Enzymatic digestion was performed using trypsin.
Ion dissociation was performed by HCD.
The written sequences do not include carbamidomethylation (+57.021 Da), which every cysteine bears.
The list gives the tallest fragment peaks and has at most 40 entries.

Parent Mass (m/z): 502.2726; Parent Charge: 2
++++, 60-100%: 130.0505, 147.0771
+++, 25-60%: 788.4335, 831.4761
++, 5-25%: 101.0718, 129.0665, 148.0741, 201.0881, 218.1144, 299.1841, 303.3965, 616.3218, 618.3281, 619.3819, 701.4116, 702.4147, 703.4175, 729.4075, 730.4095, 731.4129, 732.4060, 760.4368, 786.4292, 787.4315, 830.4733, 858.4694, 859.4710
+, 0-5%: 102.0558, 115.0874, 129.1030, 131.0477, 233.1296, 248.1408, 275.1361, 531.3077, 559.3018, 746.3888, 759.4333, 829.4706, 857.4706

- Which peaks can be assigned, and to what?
  101.07 = Imm-Q, 115.09 = a2, 129.07 = y1-H2O, 130.05 = y1-NH3, 147.08 = y1, 201.09 = y2-NH3, 218.11 = y2, 275.14 = y3, 299.18 = b3, 531.31 = a5, 559.30 = b5, 616.32 = b6, 701.41 = a7, 729.41 = b7, 786.43 = b8, 829.47 = a9, 857.47 = b9

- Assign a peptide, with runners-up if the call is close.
  AARPYGIGAQ
Confidence: 99%
Also possible: none

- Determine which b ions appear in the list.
  b3, b5, b6, b7, b8 and b9.